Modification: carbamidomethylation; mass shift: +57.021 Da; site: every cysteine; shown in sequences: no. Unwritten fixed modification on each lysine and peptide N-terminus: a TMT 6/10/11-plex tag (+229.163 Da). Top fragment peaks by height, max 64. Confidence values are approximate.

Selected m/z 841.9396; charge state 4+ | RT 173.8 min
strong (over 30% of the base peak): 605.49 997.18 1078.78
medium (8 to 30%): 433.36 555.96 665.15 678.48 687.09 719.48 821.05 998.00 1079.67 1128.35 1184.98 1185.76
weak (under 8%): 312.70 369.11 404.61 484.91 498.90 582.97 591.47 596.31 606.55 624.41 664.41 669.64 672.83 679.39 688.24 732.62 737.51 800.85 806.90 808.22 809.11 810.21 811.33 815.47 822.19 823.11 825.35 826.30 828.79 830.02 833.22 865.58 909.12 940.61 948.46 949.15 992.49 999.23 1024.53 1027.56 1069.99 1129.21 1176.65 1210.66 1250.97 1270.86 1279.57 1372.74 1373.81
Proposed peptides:
1) GHTVLAGMNVYPPEFENIKEEYNVR - 0.90
Error: -1.0 ppm
Explained intensity: 73%
Backbone bonds with an ion: 10 of 24
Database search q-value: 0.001
Protein: Protein disulfide-isomerase A5 (Pdia5, Q5I0H9)
Protein positions: 199-223
Taxon: Rattus norvegicus
Precursor neutral mass: 3363.729 Da
Order not fixed by the main ion series: G1-V4, P13-N17, I18-R25
Peaks accounted for:
- y8, 1279.57
- y13²⁺, 948.46
- y14²⁺, 997.18
- y14³⁺, 665.15
- y15²⁺, 1078.78
- y16²⁺, 1128.35
- y17²⁺, 1184.98
- b4, 624.41
- b5, 737.51
- b5²⁺, 369.11
- b6, 808.22
- b6²⁺, 404.61
- b7²⁺, 433.36
- b8²⁺, 498.90
- b9²⁺, 555.96
- b10²⁺, 605.49
- b11, 1372.74
- b11²⁺, 687.09
- y15³⁺ or b5-H2O, 719.48
- b11 isotope, 1373.81

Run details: organism=Rattus norvegicus. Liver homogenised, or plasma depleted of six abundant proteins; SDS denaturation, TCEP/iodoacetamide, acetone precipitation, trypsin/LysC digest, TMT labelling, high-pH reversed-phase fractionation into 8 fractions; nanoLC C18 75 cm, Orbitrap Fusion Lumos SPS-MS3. Experimental condition: strain: Han Wistar (RjHan:WI); time: 12 weeks on diet; diet: CDAA and CSAA animals mixed in one TMT plex. The proteins underwent trypsin digestion. Note that the data were acquired on Orbitrap Fusion Lumos with CID fragmentation. Fragment masses are of low resolution, good to about 0.5 m/z.